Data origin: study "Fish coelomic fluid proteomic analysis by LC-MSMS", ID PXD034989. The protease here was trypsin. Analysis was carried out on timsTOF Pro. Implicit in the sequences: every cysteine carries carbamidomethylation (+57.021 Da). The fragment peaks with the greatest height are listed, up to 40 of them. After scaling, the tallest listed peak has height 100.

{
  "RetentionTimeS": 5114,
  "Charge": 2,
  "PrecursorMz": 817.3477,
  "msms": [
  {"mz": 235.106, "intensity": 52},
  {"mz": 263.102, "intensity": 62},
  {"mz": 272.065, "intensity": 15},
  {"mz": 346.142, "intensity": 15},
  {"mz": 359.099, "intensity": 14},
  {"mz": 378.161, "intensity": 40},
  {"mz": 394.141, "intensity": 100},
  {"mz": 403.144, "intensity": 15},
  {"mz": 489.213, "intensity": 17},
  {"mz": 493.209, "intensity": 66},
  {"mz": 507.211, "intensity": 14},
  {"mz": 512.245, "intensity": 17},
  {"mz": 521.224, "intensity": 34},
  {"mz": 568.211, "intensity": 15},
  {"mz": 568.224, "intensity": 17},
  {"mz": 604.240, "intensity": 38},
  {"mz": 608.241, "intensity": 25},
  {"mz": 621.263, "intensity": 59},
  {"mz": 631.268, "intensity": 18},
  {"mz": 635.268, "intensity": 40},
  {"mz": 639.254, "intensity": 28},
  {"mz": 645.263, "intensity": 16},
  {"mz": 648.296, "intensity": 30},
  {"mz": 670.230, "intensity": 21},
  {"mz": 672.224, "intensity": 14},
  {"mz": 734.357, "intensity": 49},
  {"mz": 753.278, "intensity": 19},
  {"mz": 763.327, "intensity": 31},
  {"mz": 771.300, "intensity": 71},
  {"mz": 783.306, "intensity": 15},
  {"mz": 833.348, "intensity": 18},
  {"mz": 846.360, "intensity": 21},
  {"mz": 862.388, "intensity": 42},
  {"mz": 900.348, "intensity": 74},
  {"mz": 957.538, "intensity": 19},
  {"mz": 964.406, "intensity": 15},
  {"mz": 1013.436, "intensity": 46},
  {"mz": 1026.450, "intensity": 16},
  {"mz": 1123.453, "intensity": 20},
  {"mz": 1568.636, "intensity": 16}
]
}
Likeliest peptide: DFMVDYELNQCSI
Confidence: very high
Also possible: -
Formula: C70H104N16O25S2; Error: +0.5 ppm; Backbone bonds with an ion: 7 of 12; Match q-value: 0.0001; Observed mass: 1632.681 Da; Residues whose order the peaks leave open: D1-F2, N9-I13
Assigned peaks: b3 (394.141) | b7 (900.348) | b6 (771.300) | b4 (493.209) | b2 (263.102) | y5 (621.263) | a2 (235.106) | y6 (734.357) | b8 (1013.436) | y5-NH3 (604.240) | int(DYEL) (521.224) | b5 (608.241) | y7-NH3 (846.360) | y9-H2O (1123.453) | b6-H2O (753.278) | y4-H2O (489.213) | y8 (1026.450) | int(MVD) (346.142) | int(VDYE) (507.211)